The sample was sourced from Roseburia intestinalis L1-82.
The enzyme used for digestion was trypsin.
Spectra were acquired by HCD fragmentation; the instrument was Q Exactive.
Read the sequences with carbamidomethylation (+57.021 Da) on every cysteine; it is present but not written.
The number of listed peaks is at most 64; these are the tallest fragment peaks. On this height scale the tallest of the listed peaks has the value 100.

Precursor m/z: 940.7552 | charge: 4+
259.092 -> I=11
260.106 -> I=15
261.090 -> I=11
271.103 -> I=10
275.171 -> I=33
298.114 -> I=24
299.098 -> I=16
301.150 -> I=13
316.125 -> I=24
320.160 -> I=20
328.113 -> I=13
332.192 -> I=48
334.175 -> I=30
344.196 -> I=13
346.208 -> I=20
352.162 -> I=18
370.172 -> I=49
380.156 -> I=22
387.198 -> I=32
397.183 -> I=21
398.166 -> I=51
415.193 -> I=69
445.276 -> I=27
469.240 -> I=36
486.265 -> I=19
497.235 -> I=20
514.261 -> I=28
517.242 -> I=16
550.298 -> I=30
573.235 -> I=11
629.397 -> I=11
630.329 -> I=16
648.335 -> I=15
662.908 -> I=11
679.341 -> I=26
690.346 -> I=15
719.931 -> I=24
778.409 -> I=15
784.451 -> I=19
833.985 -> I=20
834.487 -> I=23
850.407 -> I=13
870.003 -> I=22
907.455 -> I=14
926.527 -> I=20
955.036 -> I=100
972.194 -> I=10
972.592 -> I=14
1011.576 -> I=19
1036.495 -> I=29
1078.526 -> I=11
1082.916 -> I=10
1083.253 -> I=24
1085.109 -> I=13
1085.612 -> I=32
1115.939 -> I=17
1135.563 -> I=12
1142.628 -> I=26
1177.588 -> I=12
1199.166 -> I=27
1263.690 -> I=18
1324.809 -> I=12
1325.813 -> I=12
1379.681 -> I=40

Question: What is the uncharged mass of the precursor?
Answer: That works out to 3758.992 Da: (m/z − 1.00728) × 4.

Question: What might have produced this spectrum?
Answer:
#1 GGSNVVGYLMQKEIDFLGNAVENPVRPFVAILGGAK (almost certain)

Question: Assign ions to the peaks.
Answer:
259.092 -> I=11 [none]
260.106 -> I=15 [int. MQ]
261.090 -> I=11 [none]
271.103 -> I=10 [none]
275.171 -> I=33 [y(3)]
298.114 -> I=24 [b(4)-H2O]
299.098 -> I=16 [b(4)-NH3]
301.150 -> I=13 [int. SNV]
316.125 -> I=24 [b(4)]
320.160 -> I=20 [int. VGY]
328.113 -> I=13 [none]
332.192 -> I=48 [y(4)]
334.175 -> I=30 [int. GYL]
344.196 -> I=13 [int. PFV]
346.208 -> I=20 [none]
352.162 -> I=18 [none]
370.172 -> I=49 [none]
380.156 -> I=22 [none]
387.198 -> I=32 [a(5)]
397.183 -> I=21 [b(5)-H2O]
398.166 -> I=51 [b(5)-NH3]
415.193 -> I=69 [b(5)]
445.276 -> I=27 [y(5)]
469.240 -> I=36 [none]
486.265 -> I=19 [a(6)]
497.235 -> I=20 [b(6)-NH3]
514.261 -> I=28 [b(6)]
517.242 -> I=16 [int. MQKE]
550.298 -> I=30 [none]
573.235 -> I=11 [none]
629.397 -> I=11 [y(7)]
630.329 -> I=16 [none]
648.335 -> I=15 [none]
662.908 -> I=11 [y(13) 2+]
679.341 -> I=26 [none]
690.346 -> I=15 [none]
719.931 -> I=24 [y(14) 2+]
778.409 -> I=15 [none]
784.451 -> I=19 [y(15) 2+]
833.985 -> I=20 [y(16) 2+]
834.487 -> I=23 [y(16) 2+ iso1]
850.407 -> I=13 [none]
870.003 -> I=22 [none]
907.455 -> I=14 [none]
926.527 -> I=20 [y(18) 2+]
955.036 -> I=100 [y(19) 2+]
972.194 -> I=10 [none]
972.592 -> I=14 [y(10)]
1011.576 -> I=19 [y(20) 2+]
1036.495 -> I=29 [none]
1078.526 -> I=11 [none]
1082.916 -> I=10 [y(30) 3+]
1083.253 -> I=24 [y(30) 3+ iso1]
1085.109 -> I=13 [y(21) 2+]
1085.612 -> I=32 [y(21) 2+ iso1]
1115.939 -> I=17 [y(31) 3+]
1135.563 -> I=12 [none]
1142.628 -> I=26 [y(22) 2+]
1177.588 -> I=12 [none]
1199.166 -> I=27 [y(23) 2+]
1263.690 -> I=18 [y(24) 2+]
1324.809 -> I=12 [y(13)]
1325.813 -> I=12 [y(13) iso1]
1379.681 -> I=40 [none]

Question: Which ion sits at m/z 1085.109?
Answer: m/z 1085.109 is assigned as y(21) 2+, that is, the last 21 residues (FLGNAVENPVRPFVAILGGAK), charge 2+.

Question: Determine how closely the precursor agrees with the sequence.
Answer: The calculated value is m/z 940.7527, and the resulting error is +2.6 ppm.